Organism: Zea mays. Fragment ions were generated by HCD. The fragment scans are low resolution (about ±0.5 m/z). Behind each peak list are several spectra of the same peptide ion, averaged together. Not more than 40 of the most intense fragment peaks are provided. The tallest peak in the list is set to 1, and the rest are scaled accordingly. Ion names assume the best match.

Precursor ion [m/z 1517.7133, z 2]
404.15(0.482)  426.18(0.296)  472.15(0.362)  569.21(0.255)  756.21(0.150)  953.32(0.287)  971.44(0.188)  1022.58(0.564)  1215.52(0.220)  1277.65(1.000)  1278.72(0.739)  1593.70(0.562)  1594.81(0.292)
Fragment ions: 404.15 [y4] | 1593.70 [y15] | 953.32 [b8-17] | 1277.65 [b12-17] | 756.21 [a7] | 1278.72 [b12-17 M+1] | 1594.81 [y15 M+1]
Top hit: DTNWPLGWPIGGFPGPQGPYYC(+57.02)GIGAEK 60% or something else 40%